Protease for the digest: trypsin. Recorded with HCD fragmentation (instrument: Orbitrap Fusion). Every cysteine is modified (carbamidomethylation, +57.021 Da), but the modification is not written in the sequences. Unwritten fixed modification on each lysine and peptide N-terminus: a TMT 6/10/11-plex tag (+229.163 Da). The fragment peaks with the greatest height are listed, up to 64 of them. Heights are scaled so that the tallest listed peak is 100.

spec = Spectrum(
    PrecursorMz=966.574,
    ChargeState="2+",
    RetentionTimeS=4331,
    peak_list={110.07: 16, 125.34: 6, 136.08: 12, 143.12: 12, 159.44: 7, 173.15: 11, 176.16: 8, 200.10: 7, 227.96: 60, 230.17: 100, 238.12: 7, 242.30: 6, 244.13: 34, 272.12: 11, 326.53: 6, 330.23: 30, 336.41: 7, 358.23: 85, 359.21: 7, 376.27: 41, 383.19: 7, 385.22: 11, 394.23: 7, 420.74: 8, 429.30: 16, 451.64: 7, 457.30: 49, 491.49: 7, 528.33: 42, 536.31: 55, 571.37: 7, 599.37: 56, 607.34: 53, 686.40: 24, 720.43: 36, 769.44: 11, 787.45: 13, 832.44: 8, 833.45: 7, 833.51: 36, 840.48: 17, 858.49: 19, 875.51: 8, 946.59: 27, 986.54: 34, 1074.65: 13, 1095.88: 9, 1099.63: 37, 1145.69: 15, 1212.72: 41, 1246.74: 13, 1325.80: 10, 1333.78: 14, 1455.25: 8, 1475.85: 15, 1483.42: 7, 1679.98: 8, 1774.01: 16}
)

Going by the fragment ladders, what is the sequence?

With m/z 966.574 and charge 2+, the precursor has a neutral mass of 1931.133 Da.

Take water plus a proton (19.018) as the start and read the y series from the C-terminus:
y1 376.27: +357.25 = K(+229.16)
y2 536.31: +160.04 = C(+57.02)
y3 607.34: +71.03 = A
y4 720.43: +113.09 = L/I
y5 833.51: +113.08 = L/I
y6 946.59: +113.08 = L/I
y7 1074.65: +128.06 = Q
y8 1145.69: +71.04 = A
y9 1246.74: +101.05 = T
y10 1333.78: +87.04 = S
y12 1475.85: +142.07 = a gap consistent with A + A
From the last y ion up to MH+: 456.29 = possibly A + R, or L/I + N, or Q + V, after taking off the terminal +229.16

b ions read from the N-terminal end; the starting point is a proton (1.007):
b1 358.23: +357.22 = Q with the terminal +229.16
b2 457.30: +99.07 = V
b3 528.33: +71.03 = A
b4 599.37: +71.04 = A
b5 686.40: +87.03 = S
b6 787.45: +101.05 = T
b7 858.49: +71.04 = A
b8 986.54: +128.05 = Q
b9 1099.63: +113.09 = L/I
b10 1212.72: +113.09 = L/I
b11 1325.80: +113.08 = L/I
Whole peptide (MH+, less water) minus the last b ion: 588.33 = an unassigned stretch

Calculated mass 1931.128 Da; matched peptide QVAASTAQLLIACK. The steps do not tell L from I, so the letters chosen there are not shown by the ladders.

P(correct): 0.99
Identified fragments:
ion	m/z
int. AQ	200.10
whole tag	230.17
a1	330.23
b1	358.23
y1	376.27
a2	429.30
b2	457.30
b3	528.33
y2	536.31
a4	571.37
b4	599.37
y3	607.34
b5	686.40
y4	720.43
b6-H2O	769.44
b6	787.45
y5	833.51
b7-H2O	840.48
b7	858.49
y6	946.59
b8	986.54
y7	1074.65
b9	1099.63
y8	1145.69
b10	1212.72
y9	1246.74
b11	1325.80
y10	1333.78
y12	1475.85